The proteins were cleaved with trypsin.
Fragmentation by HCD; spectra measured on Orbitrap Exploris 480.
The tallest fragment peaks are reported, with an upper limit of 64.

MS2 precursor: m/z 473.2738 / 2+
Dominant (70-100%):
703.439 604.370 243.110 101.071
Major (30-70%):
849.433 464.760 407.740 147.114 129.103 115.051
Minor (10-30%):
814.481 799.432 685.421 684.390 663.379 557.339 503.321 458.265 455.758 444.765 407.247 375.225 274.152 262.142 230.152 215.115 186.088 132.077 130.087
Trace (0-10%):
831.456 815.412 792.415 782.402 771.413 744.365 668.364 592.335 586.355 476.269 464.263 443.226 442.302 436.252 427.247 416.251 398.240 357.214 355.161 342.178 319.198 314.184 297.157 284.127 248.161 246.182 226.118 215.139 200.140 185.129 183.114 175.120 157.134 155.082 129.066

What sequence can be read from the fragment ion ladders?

Converting the precursor at m/z 473.2738 (2+) to neutral mass gives 944.533 Da.

The y ladder begins at 19.018 (water plus a proton) and is read from the C-terminus:
y1 147.114: +128.096 = K
y2 262.142: +115.028 = D
y3 375.225: +113.083 = L/I
y4 503.321: +128.096 = K
y5 604.370: +101.049 = T
y6 703.439: +99.069 = V
Last y ion to whole peptide (MH+): 242.10 = possibly N + Q

Stepping through the b ions from the N-terminus, beginning from a proton (1.007):
b? 115.051: +114.044 = maybe N, or G + G
b? 243.110: +128.059 = Q
b? 342.178: +99.068 = V
b? 443.226: +101.048 = T
b? 799.432: +356.206 = a stretch that the mass alone does not identify
From: last b ion; to: whole peptide (MH+ - H2O); difference: 128.10 = K

The steps fix <114.044>QVTKLDK, where a mass stands for residues that they leave open. L = Leu or Ile.

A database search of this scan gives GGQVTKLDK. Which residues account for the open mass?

114.044 = GG (calculated 114.043)
Whole peptide: calculated 944.529 Da, measured 944.533.

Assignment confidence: high, 99%
Identified fragments: [(101.07, "immonium Q"), (115.05, "b2+"), (129.10, "y1-H2O+"), (130.09, "y1-NH3+"), (147.11, "y1+"), (186.09, "internal GQ"), (215.12, "a3+"), (230.15, "internal TK"), (243.11, "b3+"), (262.14, "y2+"), (314.18, "a4+"), (342.18, "b4+"), (357.21, "y3-H2O+"), (375.23, "y3+"), (407.25, "y7-H2O++"), (407.74, "y7-NH3++"), (416.25, "y7++"), (436.25, "y8-NH3++"), (442.30, "internal VTKL"), (443.23, "b5+"), (444.77, "y8++"), (458.27, "internal TKLD"), (464.76, "prec-NH3++"), (503.32, "y4+"), (586.36, "y5-H2O+"), (604.37, "y5+"), (685.42, "y6-H2O+"), (703.44, "y6+"), (782.40, "b8-NH3+"), (799.43, "b8+")]